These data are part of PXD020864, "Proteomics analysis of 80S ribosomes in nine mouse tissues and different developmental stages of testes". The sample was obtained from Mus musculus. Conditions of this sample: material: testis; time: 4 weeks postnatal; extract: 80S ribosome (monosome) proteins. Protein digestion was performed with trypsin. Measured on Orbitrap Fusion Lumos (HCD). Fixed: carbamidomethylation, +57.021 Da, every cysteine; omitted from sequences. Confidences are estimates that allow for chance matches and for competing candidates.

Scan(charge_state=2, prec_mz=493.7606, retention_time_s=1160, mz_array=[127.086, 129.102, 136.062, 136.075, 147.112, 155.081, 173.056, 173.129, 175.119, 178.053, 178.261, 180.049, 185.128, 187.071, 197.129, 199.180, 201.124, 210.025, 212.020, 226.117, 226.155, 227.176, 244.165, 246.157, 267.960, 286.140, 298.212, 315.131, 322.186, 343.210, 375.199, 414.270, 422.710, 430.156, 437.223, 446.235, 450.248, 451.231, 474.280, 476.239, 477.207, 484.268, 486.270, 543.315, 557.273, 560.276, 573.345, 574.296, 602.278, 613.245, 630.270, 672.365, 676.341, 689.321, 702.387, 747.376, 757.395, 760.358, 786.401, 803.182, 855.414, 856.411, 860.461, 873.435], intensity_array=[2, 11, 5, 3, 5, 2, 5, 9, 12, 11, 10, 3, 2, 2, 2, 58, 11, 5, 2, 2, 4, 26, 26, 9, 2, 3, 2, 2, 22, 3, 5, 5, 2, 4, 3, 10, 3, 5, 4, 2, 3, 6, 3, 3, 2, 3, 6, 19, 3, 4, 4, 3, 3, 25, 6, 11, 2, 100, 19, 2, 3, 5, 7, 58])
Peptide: ISNEEGIPK
How sure: 0.99
Modifications: none; Molecular formula: C42H71N11O16; Precursor mass error: -1.4 ppm; Bond coverage: 8 of 8; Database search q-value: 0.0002; Protein: MAGE family member A13 (Magea13, Q99PA7); Location: 165-173; Taxon: Mus musculus; Order not shown by the fragments: none
What each peak is:
129.102 y1-H2O
147.112 y1
173.129 a2
201.124 b2
226.155 y2-H2O
244.165 y2
414.270 y4
430.156 NEEG internal
437.223 y8 2+
543.315 y5
602.278 a6
613.245 b6-NH3
630.270 b6
672.365 y6
786.401 y7
855.414 y8-H2O
856.411 y8-NH3
873.435 y8
Probable second peptide in the scan: LLADQAEAR, 2+, precursor 493.77. Ions: y1 175.119, b2 227.176, y2 246.157, b3 298.212, y3 375.199, y4 446.235, y5 574.296, y6 689.321, y7 760.358